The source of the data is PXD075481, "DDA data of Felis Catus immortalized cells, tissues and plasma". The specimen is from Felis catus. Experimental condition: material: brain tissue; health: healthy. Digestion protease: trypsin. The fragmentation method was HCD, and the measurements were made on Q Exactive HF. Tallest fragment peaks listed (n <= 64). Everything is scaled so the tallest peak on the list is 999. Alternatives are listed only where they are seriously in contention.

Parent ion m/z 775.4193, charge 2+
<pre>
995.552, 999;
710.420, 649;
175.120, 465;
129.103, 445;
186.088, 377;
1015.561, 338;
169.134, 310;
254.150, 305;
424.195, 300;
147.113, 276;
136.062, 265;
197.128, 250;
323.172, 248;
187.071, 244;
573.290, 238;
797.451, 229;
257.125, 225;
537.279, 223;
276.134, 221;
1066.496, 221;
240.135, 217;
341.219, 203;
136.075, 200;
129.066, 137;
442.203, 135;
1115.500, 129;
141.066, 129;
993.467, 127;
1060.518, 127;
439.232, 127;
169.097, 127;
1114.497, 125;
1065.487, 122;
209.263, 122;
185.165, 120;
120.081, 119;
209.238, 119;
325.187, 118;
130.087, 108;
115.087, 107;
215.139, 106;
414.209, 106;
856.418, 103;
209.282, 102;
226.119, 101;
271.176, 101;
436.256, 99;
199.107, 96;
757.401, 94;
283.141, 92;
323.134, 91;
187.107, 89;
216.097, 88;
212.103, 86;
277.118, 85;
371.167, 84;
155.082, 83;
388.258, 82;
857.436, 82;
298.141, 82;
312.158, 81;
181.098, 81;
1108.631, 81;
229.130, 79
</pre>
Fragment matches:
129.103 → y1-H2O
130.087 → y1-NH3
147.113 → y1
186.088 → b3
226.119 → int(GPA)
229.130 → a4
257.125 → b4
323.172 → int(PGPA)
371.167 → b6
388.258 → y4
414.209 → a7
424.195 → b7-H2O
436.256 → int(PGPAL)
442.203 → b7
537.279 → b8-H2O
710.420 → y8
797.451 → y9
995.552 → y11
1108.631 → y12
Match: GGAAGGALPTSPGPALGAK, 99%
Modified residues: none; Intensity explained: 41%; Protein: Phosphoinositide phospholipase C (PLCL2, A0ABI7YRZ5); Residues: 7-25; Taxon: Felis catus; Order not fixed by the main ion series: G1-A3, P9-T10, P12-A15, L16-A18